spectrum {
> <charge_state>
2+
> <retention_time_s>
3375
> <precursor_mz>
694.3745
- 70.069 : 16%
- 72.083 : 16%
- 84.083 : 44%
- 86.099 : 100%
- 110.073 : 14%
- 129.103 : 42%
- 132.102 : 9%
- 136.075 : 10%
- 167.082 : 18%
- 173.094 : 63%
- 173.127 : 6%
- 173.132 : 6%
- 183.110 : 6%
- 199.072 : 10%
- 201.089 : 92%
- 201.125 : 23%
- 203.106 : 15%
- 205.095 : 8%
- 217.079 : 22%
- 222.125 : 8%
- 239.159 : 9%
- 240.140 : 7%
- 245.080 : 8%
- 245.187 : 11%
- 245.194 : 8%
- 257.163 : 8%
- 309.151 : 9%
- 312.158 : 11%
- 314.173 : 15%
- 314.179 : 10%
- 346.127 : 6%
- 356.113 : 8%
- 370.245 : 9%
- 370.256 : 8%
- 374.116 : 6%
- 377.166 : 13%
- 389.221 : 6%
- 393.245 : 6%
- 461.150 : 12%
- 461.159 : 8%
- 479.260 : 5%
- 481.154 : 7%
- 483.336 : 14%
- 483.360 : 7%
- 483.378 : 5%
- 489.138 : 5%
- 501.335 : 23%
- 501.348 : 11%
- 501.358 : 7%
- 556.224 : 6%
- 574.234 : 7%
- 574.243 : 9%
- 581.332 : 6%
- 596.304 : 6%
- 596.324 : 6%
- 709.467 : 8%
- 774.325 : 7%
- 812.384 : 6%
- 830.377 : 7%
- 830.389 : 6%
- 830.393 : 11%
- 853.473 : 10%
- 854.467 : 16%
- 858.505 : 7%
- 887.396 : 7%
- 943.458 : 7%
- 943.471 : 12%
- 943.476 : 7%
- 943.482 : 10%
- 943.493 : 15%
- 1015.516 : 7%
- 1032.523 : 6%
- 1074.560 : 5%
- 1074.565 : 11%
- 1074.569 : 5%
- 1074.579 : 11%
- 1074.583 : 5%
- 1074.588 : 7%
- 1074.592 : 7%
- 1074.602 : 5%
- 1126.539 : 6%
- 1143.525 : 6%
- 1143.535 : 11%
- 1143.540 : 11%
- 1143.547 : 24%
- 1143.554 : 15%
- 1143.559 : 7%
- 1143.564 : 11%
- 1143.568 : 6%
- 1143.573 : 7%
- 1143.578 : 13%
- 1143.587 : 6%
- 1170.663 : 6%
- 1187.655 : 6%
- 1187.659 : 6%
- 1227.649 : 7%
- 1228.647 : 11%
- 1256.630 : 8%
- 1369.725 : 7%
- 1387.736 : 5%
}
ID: AELSEEDLKQLL (99%)
Monoisotopic mass: 1386.7242 Da
Precursor error: +7.4 ppm
Stretches of unproven order: A1-E2, S4-E5, E6-D7, K9-Q10
Peaks accounted for: {"132.102": "y1", "245.187": "y2", "501.335": "y4", "858.505": "y7", "1074.569": "y9", "1187.655": "y10", "201.089": "b2", "314.173": "b3", "774.325": "b7", "887.396": "b8", "1143.554": "b10", "1256.630": "b11", "1126.539": "b10-NH3", "173.094": "a2", "1228.647": "a11", "1387.736": "prec", "346.127": "int SEE", "370.245": "int LKQ", "461.150": "int SEED", "86.099": "L/I immonium"}

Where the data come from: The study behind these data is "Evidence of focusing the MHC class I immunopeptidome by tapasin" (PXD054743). Sample: Homo sapiens. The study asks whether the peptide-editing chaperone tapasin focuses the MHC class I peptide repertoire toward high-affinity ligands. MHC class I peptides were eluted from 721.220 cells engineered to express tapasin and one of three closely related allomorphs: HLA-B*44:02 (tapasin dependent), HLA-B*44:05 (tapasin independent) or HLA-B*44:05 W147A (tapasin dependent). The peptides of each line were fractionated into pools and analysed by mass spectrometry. Sample conditions: strain: LCL 721.220; material: B-lymphoblast cell line; genotype: HLA-B*44:02 with tapasin; extract: MHC class I immunoaffinity purified peptides, acid eluted; fraction: 7. No protease was added before measurement. MS instrument: TripleTOF 5600.